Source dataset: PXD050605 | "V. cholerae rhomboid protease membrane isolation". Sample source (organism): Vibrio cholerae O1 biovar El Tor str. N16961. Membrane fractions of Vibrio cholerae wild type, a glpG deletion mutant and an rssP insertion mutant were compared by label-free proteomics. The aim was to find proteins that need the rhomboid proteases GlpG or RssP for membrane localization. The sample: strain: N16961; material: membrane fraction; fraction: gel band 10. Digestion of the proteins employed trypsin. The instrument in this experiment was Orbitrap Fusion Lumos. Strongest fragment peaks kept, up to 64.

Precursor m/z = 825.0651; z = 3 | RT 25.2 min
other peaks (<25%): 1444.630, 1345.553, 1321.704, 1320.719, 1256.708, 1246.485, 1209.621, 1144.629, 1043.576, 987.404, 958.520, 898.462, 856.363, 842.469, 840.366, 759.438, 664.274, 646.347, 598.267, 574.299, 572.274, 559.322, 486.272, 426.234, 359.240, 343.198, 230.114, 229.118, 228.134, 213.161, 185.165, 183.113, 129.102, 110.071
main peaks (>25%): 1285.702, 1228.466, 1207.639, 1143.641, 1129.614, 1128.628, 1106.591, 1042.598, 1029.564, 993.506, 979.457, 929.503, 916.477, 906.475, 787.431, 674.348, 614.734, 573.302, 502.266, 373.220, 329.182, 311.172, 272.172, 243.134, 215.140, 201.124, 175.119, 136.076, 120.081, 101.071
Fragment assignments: 175.119 y1 +R, 272.172 y2 +P, 373.220 y3 +T, 502.266 y4 +E, 573.302 y5 +A, 674.348 y6 +T, 787.431 y7 +I, 916.477 y8 +E, 1029.564 y9 +L, 1128.628 y10 +V, 598.267 b5, 840.366 b7 +NQ, 987.404 b8 +M(ox), 1246.485 b11 +DGS, 1345.553 b12 +V, 1444.630 b13 +V, 898.462 y8-H2O, 1228.466 b11-H2O, 664.274 b12-H2O^2, 185.165 VL-CO internal, 213.161 VL internal, 215.140 IT internal, 243.134 LE internal, 343.198 GSVV internal, 101.071 imm. Q, 110.071 imm. H
Assignment: HSIMENQM(ox)DGSVVLEITAETPR
Reliability: highly likely, 85%
Runners-up: HSIM(ox)ENQMDGSVVLEITAETPR (less likely, 15%)
The site of the modification is ambiguous.
Modifications: oxidation on M8 | Monoisotopic mass: 2472.1625 Da | Intensity explained: 49% | Source protein: Lipoprotein, putative (VC_2298, Q9KPR8) | Protein positions: 130-151 | Organism: Vibrio cholerae | Residues the ladder does not order: H1-E5, N6-Q7, D9-S11
Probably mixed in: VTQLTLSSM(ox)LAEAIR [z=2] - 201.124 b2, 329.182 b3, 359.240 y3, 559.322 y5, 906.475 y8, 993.506 y9, 1106.591 y10, 1207.639 y11, 1320.719 y12